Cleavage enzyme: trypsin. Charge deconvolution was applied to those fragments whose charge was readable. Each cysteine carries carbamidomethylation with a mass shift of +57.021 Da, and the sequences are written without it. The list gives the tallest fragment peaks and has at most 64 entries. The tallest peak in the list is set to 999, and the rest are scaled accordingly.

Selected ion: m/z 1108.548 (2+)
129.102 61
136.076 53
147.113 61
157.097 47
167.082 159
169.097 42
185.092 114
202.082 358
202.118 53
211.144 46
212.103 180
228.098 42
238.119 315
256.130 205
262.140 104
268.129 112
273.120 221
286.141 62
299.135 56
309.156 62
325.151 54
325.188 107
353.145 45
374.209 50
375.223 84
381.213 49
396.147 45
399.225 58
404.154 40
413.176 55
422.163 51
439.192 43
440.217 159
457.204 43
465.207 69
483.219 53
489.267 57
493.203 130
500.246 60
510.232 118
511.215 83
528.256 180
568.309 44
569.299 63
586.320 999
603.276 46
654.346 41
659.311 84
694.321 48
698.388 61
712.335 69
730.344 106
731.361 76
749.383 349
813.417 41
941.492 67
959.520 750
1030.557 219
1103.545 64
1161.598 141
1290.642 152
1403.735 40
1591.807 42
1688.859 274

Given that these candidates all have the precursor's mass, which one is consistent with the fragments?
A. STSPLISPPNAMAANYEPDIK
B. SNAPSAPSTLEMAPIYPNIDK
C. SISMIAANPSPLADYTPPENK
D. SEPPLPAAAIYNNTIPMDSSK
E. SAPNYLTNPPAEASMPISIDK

(B)
Count of matched b and y ions: 2 for A, 16 for B, 1 for C, 1 for D and 5 for E.

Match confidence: 99%
What each peak is: y1 = 147.113; y2 = 262.140; y3 = 375.223; y4 = 489.267; y5 = 586.320; y6 = 749.383; y8 = 959.520; y9 = 1030.557; y10 = 1161.598; y11 = 1290.642; y12 = 1403.735; y14 = 1591.807; y15 = 1688.859; b2 = 202.082; b3 = 273.120; b5 = 457.204; y1-H2O = 129.102; y5-H2O = 568.309; y5-NH3 = 569.299; b4-NH3 = 353.145; b5-H2O = 439.192; b6-H2O = 510.232; b6-NH3 = 511.215; b8-H2O = 694.321; PS-CO internal = 157.097; PS-H2O internal = 167.082; AP internal = 169.097; PS internal = 185.092; PI internal = 211.144; PN internal = 212.103; APS-H2O internal = 238.119; APS internal = 256.130; PST-H2O internal = 268.129; PST internal = 286.141; PNI internal = 325.188; PIY internal = 374.209; PSTL internal = 399.225; PNID internal = 440.217; PSTLEM internal = 659.311; PIYPNI internal = 698.388; Y immonium = 136.076